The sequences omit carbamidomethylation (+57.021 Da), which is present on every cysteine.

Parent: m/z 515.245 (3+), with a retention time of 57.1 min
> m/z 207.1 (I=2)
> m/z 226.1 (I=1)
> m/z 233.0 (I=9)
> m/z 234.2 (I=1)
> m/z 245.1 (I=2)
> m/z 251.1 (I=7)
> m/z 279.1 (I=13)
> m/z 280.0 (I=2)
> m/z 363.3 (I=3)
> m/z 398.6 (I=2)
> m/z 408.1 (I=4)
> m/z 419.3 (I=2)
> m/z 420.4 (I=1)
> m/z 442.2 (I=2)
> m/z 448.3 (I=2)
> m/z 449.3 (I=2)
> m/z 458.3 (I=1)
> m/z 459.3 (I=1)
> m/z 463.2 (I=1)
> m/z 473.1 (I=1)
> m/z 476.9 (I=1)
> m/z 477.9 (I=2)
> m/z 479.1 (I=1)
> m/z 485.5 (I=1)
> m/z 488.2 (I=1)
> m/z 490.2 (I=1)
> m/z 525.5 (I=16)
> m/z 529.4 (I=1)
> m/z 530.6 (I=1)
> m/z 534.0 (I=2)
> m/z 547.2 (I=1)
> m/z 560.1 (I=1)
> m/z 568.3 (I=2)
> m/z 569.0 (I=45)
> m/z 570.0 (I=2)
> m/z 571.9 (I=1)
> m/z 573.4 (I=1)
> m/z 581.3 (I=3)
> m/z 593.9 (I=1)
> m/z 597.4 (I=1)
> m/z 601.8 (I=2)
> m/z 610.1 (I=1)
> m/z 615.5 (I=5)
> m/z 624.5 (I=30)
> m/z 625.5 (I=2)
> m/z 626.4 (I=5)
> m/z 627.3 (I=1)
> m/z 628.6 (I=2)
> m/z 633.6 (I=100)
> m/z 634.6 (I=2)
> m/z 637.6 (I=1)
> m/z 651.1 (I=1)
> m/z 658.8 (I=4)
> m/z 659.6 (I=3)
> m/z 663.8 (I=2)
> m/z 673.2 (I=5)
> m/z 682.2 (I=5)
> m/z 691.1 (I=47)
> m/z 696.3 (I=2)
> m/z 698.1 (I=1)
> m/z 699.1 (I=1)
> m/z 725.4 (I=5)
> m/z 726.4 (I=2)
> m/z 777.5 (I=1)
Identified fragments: y4 626.4, y5 725.4, y5^2+ 363.3, y7^2+ 448.3, y9^2+ 525.5, y10^2+ 569.0, y11^2+ 633.6, y12^2+ 691.1, b2 279.1, b3 408.1, y11-H2O^2+ 624.5, a2 251.1, y4 isotope 627.3, y5 isotope 726.4
Putative peptide: YDESGPGIVYRKC [99%]
Modifications: only the fixed ones | Chemical formula: C67H102N18O22S | Monoisotopic mass: 1542.7137 Da | Matched intensity: 74% | Cleavages seen: 7 of 12 | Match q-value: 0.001 | Source protein: Actin (act1, P10989) | Position in protein: 362-374 | Neutral mass: 1542.713 Da | Order taken from the database: G5-P6, G7-I8, Y10-C13

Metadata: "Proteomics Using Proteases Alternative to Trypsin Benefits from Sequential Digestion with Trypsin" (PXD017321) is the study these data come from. Sample species: Schizosaccharomyces pombe OY26. Experimental condition: strain: oy26; material: whole cell lysate; extract: in-gel digest with GluC. enzyme=Glu-C. Spectra were acquired by CID fragmentation; the instrument was LTQ Orbitrap Elite. Fragment tolerance: 0.5 m/z.